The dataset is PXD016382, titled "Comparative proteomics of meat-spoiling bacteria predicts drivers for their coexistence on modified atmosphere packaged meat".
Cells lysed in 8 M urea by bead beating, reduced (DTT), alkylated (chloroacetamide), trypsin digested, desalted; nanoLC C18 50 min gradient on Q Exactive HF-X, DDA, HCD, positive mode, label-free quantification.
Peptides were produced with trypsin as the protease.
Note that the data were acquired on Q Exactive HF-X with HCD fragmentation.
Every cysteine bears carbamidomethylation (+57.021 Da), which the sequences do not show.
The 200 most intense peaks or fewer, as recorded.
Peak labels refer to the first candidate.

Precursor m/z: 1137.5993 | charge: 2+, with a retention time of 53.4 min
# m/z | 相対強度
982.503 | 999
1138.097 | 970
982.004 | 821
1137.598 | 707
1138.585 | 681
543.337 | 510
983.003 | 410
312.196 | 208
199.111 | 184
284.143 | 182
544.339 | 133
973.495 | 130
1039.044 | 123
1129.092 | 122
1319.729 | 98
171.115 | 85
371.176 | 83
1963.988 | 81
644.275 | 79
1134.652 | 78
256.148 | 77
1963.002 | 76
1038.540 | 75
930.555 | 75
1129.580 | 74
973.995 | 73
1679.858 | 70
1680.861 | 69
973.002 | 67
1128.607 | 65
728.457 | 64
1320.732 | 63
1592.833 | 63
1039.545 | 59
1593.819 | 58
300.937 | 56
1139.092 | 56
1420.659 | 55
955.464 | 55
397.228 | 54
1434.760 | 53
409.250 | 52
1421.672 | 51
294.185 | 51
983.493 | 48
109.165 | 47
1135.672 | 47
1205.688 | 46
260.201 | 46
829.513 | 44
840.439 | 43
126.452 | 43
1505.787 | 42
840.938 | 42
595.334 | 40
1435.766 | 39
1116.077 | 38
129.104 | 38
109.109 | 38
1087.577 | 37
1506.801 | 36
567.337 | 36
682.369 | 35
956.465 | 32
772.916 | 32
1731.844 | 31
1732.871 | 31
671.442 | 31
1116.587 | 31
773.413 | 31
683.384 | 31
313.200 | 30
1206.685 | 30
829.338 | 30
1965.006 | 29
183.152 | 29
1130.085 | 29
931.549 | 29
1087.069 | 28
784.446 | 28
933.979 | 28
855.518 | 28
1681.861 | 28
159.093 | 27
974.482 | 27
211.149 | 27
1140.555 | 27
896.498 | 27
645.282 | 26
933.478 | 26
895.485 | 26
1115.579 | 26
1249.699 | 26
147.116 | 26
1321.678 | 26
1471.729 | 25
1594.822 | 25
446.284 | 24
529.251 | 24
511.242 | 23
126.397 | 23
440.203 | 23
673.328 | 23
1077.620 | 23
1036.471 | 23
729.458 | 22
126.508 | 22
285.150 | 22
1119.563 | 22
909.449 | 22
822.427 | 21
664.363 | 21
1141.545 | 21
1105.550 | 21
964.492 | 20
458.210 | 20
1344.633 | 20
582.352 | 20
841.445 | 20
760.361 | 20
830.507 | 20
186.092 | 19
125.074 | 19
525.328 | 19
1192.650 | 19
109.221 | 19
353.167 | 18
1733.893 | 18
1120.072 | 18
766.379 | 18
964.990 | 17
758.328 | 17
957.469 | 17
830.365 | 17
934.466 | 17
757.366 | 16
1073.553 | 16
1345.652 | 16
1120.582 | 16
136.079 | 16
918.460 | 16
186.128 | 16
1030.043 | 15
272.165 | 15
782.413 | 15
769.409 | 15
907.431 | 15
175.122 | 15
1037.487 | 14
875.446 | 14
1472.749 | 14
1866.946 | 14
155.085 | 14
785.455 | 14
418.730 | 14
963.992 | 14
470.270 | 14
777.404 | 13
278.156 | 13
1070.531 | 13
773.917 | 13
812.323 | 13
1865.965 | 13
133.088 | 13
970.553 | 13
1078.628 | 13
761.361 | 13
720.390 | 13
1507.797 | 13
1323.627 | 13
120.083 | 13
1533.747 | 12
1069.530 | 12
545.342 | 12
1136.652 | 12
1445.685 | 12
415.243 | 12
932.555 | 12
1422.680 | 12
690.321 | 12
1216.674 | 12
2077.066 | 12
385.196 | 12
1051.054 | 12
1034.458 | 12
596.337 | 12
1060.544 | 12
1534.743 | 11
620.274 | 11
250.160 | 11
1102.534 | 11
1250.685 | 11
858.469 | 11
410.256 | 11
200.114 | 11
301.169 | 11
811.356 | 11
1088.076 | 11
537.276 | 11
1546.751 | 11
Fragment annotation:
- y18 2+ isotope, 982.503
- prec 2+ isotope, 1138.097
- y18 2+, 982.004
- prec 2+, 1137.598
- y4, 543.337
- y18 2+ 2nd isotope, 983.003
- b3, 312.196
- b2, 199.111
- int PW, 284.143
- y4 isotope, 544.339
- y18-NH3 2+, 973.495
- y19 2+ isotope, 1039.044
- prec-NH3 2+, 1129.092
- y12, 1319.729
- a2, 171.115
- int PWS, 371.176
- int PWSSAD, 644.275
- y10, 1134.652
- int PW-CO, 256.148
- y18, 1963.002
- y19 2+, 1038.540
- y8, 930.555
- y18-NH3 2+ isotope, 973.995
- y16, 1679.858
- y16 isotope, 1680.861
- y18-H2O 2+, 973.002
- prec-H2O 2+, 1128.607
- y6, 728.457
- y12 isotope, 1320.732
- y15, 1592.833
- y19 2+ 2nd isotope, 1039.545
- b9, 955.464
- int IPW, 397.228
- y13, 1434.760
- b4, 409.250
- b3-H2O, 294.185
- y11, 1205.688
- y2, 260.201
- y7, 829.513
- b8, 840.439
- y14, 1505.787
- b5, 595.334
- y13 isotope, 1435.766
- y1-H2O, 129.104
- y20 2+ isotope, 1087.577
- y14 isotope, 1506.801
- a5, 567.337
- b6, 682.369
- b9 isotope, 956.465
- b17, 1731.844
- y5, 671.442
- b3 isotope, 313.200
- y11 isotope, 1206.685
- int PI-CO, 183.152
- y20 2+, 1087.069
- y17 2+ isotope, 933.979
- y16 2nd isotope, 1681.861
- immonium W, 159.093
- int PI, 211.149
- b11, 1140.555
- int PWSSAD isotope, 645.282
- y17 2+, 933.478
- y1, 147.116
- y3, 446.284
- int PWSSA, 529.251
- y9, 1077.620
- y6 isotope, 729.458
- b8-H2O, 822.427
- b6-H2O, 664.363
- int PWSS, 458.210
- b13, 1344.633
- b8 isotope, 841.445
- y4-H2O, 525.328
- int PWS-H2O, 353.167
- b9 2nd isotope, 957.469
- int GK, 186.128
- y19-NH3 2+, 1030.043
- b7, 769.409
- y17, 1865.965
- y9 isotope, 1078.628
- y14 2nd isotope, 1507.797
- immonium F, 120.083
- y4 2nd isotope, 545.342
- b14, 1445.685
- b5 isotope, 596.337
- b4 isotope, 410.256
- b2 isotope, 200.114
- y20 2+ 2nd isotope, 1088.076
- b15, 1546.751
Peptide call: TPIPWSSADNAGFTTGKPWLK
Confidence: very high, 99%
Runners-up: nothing close
Modified residues: none
Explained intensity: 73%
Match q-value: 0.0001
Protein match: Alpha,alpha-phosphotrehalase (treC, A0A1D2LT62)
Position in protein: 416-436
Taxon: Brochothrix thermosphacta
Precursor neutral mass: 2273.184 Da